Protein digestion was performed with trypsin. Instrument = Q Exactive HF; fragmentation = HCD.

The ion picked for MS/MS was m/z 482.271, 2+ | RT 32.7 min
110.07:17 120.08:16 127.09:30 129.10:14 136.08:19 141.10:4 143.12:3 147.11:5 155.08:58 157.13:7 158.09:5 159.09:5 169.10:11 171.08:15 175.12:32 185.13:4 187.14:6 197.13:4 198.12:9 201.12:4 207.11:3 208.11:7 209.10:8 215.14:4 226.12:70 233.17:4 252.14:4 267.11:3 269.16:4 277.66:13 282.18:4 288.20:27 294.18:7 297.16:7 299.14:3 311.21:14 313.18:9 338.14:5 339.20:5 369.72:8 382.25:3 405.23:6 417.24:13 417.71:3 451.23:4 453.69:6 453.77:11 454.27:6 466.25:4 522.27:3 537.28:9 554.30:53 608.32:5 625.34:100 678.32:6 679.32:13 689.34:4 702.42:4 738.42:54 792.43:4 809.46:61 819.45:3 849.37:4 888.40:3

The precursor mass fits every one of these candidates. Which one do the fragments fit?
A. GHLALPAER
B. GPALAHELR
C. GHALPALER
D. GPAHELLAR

Select B (GPALAHELR).

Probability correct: 0.99
Explained peaks: 110.07 [immonium H], 127.09 [a2], 141.10 [int. PA-CO], 155.08 [b2], 157.13 [int. AL-CO], 158.09 [y1-NH3], 169.10 [int. PA], 175.12 [y1], 185.13 [int. AL], 198.12 [a3], 208.11 [b3-H2O], 209.10 [int. AH], 226.12 [b3], 267.11 [int. HE], 277.66 [y4++], 288.20 [y2], 311.21 [a4], 313.18 [y5++], 338.14 [int. AHE], 339.20 [b4], 369.72 [y6++], 405.23 [y7++], 417.24 [y3], 451.23 [int. LAHE], 453.77 [y8++], 537.28 [y4-NH3], 554.30 [y4], 608.32 [y5-NH3], 625.34 [y5], 738.42 [y6], 792.43 [y7-NH3], 809.46 [y7]